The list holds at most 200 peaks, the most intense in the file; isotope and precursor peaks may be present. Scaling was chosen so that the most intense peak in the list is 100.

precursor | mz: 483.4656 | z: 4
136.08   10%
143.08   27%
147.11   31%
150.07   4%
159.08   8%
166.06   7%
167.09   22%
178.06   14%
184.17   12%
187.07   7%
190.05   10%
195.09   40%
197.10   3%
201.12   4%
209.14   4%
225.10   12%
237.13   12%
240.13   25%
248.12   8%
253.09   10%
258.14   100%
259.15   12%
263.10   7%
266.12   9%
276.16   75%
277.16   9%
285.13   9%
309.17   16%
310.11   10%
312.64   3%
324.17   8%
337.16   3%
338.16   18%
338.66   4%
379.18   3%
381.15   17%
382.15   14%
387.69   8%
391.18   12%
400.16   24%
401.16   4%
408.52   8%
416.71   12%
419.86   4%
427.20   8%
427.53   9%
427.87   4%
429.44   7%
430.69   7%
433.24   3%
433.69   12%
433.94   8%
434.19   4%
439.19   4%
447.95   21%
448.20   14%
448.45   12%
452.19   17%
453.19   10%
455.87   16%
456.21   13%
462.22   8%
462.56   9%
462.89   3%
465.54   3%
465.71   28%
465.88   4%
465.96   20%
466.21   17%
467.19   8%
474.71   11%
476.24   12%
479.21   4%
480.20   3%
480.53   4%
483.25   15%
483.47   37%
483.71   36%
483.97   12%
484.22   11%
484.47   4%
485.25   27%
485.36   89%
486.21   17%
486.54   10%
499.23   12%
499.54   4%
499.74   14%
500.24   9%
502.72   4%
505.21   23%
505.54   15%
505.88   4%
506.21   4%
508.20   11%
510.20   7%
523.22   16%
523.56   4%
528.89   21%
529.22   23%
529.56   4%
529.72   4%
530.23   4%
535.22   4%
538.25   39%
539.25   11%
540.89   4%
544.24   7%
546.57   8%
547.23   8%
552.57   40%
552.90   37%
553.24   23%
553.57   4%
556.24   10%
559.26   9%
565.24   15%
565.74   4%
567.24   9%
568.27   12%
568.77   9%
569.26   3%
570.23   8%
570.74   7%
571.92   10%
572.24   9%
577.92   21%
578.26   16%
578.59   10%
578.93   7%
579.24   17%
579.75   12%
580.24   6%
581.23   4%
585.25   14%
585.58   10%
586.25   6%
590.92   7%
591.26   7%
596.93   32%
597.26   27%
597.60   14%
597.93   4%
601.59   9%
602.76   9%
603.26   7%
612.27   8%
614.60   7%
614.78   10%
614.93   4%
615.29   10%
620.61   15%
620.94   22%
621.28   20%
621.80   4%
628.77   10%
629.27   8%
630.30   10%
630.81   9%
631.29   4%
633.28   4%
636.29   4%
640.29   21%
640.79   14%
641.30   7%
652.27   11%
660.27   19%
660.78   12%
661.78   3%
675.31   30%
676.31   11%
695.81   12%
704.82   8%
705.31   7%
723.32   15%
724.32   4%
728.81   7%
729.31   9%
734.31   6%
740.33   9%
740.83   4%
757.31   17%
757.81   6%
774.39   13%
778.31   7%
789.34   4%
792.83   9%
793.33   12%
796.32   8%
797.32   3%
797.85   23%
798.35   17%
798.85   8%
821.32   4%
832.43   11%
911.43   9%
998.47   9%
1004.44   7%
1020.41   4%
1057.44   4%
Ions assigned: y(2)-H2O = 258.14, y(2) = 276.16, int GH = 195.09, b(16)+++ = 552.57, y(4) = 538.25, parent++++ = 483.47, b(16)+++ M+1 = 552.90, y(16)+++ = 596.93, y(1) = 147.11, y(5) = 675.31, y(17)++++ = 465.71, y(16)+++ M+1 = 597.26, b(2) = 143.08, int HFD = 400.16, b(6)-H2O = 505.21, y(14)++ = 797.85, b(16)+++ M+2 = 553.24, y(17)+++ M+1 = 620.94, int GH-CO = 167.09, y(16)++++ = 447.95, y(15)+++ = 577.92, y(11)++ = 640.29, y(17)+++ M+2 = 621.28, y(17)++++ M+1 = 465.96, y(5)++ = 338.16, int AGHD = 381.15, b(12)++ = 579.24, b(5) = 452.19, y(14)++ M+1 = 798.35, y(17)++++ M+2 = 466.21, a(4) = 309.17, y(15)+++ M+1 = 578.26, b(6) = 523.22, y(17)+++ = 620.61, y(8)++ = 499.74, y(16)+++ M+2 = 597.60, y(16)++++ M+1 = 448.20, y(11)++ M+1 = 640.79, y(6) = 774.39, y(3) = 391.18, int VHFD = 499.23, y(12)-H2O++ = 695.81, y(2)-H2O M+1 = 259.15, y(16)++++ M+2 = 448.45, y(9)++ = 568.27, b(12)++ M+1 = 579.75, y(15)++++ = 433.69, int SH = 225.10, int HV = 237.13, b(7) = 652.27, y(4) M+1 = 539.25, y(5) M+1 = 676.31, y(15)+++ M+2 = 578.59, b(5) M+1 = 453.19, int HD = 253.09, b(13)++ = 628.77, int GHD = 310.11, y(7) = 911.43, y(11)+++ M+1 = 427.53, y(2) M+1 = 277.16, y(9)-H2O++ = 559.26, int AGH = 266.12, y(8) = 998.47, int HF = 285.13, y(13)++ = 740.33, int DA-CO = 159.08, int SHV = 324.17, y(6)++ = 387.69, y(14)++ M+2 = 798.85, b(12)-H2O++ = 570.23, b(13)++ M+1 = 629.27, b(10)++ = 467.19, y(15)++++ M+1 = 433.94, y(12)++ = 704.82, y(11)+++ = 427.20, b(9) = 796.32, int FD = 263.10, y(15)+++ M+3 = 578.93, int DA = 187.07, y(11)++ M+2 = 641.30, b(9)-H2O = 778.31, b(12)-H2O++ M+1 = 570.74, b(12)++ M+2 = 580.24, int HV-CO = 209.14, y(11)-H2O++ = 631.29, y(5)++ M+1 = 338.66, b(16)+++ M+3 = 553.57, parent-NH3++++ = 479.21, y(13)++ M+1 = 740.83, y(11)+++ M+2 = 427.87, y(14)-NH3++ = 789.34, b(6)-H2O M+1 = 506.21, b(11) = 1020.41, y(16)+++ M+3 = 597.93, y(9)+++ = 379.18, int SH-CO = 197.10, b(9) M+1 = 797.32, b(4) = 337.16
Potential peptides:
1. AAGHDAEGSHSHVHFDEK (confidence 0.99)
Chemical formula: C81H115N27O29 | Precursor error: -1.1 ppm | Bonds covered: 16 of 17 | Protein: Adipose-secreted signaling protein (ADISSP, Q9GZN8) | Order not shown by the fragments: G8-S9

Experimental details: Organism: Homo sapiens. Sample conditions: material: peripheral blood mononuclear cell nuclear extract; treatment: none (nuclear proteome); extract: nuclear extract, FASP digest; method: label-free, SAX fractionation; fraction: SAX pH 6. The peptide ions were fragmented by HCD.